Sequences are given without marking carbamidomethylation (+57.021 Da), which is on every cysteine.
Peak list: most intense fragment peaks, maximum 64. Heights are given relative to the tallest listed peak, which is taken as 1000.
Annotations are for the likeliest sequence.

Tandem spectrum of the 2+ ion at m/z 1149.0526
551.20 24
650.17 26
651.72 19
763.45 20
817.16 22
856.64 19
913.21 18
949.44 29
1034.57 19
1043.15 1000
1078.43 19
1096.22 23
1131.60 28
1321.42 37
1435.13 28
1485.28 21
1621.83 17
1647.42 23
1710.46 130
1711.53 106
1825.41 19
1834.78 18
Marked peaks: y5 = 650.17, y8 = 949.44, y9 = 1078.43, y11 = 1321.42, y14 = 1710.46, y17²⁺ = 1043.15, b14 = 1647.42, y14+i = 1711.53
Top candidate: LVPYNPEYQDESVLWTESK
Confidence: good, 90%
Elemental formula: C105H153N23O35
Error: +0.3 ppm
Intensity explained: 82%
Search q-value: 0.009
Precursor neutral mass: 2296.091 Da

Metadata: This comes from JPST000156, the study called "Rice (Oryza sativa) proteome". Source species: Oryza sativa. Experimental condition: material: undifferentiated cultured cells; extract: tryptic digest. The protease here was trypsin. Instrument | LTQ Orbitrap. Fragment tolerance: 0.5 m/z.